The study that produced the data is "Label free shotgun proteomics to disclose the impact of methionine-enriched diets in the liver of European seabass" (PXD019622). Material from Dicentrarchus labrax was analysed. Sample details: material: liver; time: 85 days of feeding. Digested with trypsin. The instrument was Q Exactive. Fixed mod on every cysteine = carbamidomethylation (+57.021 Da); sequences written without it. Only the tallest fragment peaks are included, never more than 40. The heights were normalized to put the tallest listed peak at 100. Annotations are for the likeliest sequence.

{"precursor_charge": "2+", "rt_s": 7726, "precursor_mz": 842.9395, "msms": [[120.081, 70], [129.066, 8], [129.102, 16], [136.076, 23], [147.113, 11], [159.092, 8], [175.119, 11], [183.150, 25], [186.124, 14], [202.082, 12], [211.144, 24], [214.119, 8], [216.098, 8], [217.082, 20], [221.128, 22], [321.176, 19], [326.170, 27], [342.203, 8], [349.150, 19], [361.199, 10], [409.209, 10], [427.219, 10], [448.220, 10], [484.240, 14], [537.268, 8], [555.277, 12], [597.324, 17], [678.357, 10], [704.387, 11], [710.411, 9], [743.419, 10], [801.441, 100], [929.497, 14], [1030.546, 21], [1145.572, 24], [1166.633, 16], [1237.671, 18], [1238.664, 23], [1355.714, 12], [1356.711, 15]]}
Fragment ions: y1 +K at 147.113 | y3 +SS at 321.176 | y4 +Y at 484.240 | y5 +L at 597.324 | y6 +I at 710.411 | y10 at 1166.633 | y11 +A at 1237.671 | b3 +FSN at 349.150 | b4 +V at 448.220 | y1-H2O at 129.102 | int LDI at 342.203 | imm. F at 120.081 | imm. Y at 136.076 | y11 iso1 at 1238.664
Assignment: FSNVADLDIILYSSK
Match confidence: 0.99
Mods: none; Molecular formula: C77H121N17O25; Calculated monoisotopic mass: 1683.8720 Da; Precursor error: -4.5 ppm; Intensity explained: 38%; Bond coverage: 8 of 14; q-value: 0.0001; Precursor neutral mass: 1683.864 Da; Order taken from the database: F1-N3, D6-I9